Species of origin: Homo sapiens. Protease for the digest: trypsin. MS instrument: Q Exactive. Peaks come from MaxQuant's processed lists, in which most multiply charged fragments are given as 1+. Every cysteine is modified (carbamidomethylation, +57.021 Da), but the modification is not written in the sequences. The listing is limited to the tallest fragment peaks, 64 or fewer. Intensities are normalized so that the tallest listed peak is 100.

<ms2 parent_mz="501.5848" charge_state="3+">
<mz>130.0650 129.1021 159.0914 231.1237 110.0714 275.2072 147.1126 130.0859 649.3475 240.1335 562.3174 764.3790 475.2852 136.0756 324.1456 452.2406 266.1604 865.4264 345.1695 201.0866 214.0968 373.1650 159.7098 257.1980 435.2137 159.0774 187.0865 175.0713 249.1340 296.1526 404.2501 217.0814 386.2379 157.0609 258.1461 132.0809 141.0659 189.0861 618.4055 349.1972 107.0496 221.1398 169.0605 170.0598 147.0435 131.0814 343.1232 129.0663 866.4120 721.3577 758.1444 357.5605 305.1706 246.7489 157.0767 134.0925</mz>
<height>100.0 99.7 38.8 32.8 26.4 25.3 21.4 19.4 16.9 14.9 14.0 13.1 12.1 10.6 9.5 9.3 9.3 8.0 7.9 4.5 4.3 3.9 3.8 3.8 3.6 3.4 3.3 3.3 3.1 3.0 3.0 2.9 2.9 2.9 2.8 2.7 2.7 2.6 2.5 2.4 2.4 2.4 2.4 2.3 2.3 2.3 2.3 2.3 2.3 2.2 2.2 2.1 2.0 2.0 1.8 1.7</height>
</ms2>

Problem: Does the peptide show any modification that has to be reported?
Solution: None to report.

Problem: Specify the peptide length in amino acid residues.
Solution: 12 residues long.

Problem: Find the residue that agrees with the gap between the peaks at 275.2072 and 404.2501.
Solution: Between the peaks lies a gap of 129.0429, matching glutamate (E), for which the residue mass is 129.0426.

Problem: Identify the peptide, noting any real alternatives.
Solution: KHWWTDSSAEKK (confidence 99%)

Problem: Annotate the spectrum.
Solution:
110.0714: imm. H
129.1021: y1-H2O
130.0859: y1-NH3
147.1126: y1
159.0914: imm. W
249.1340: b2-NH3
257.1980: y2-H2O
266.1604: b2
275.2072: y2
386.2379: y3-H2O
404.2501: y3
435.2137: b3-NH3
452.2406: b3
475.2852: y4
562.3174: y5
649.3475: y6
721.3577: b5-H2O
764.3790: y7
865.4264: y8

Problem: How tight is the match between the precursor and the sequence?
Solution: Calculated m/z 501.5844 implies an error of +0.8 ppm.

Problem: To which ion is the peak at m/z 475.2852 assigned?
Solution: The peak at m/z 475.2852 belongs to y4, i.e. the last 4 residues (AEKK), charge 1+.

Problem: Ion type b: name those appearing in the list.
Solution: b2 and b3.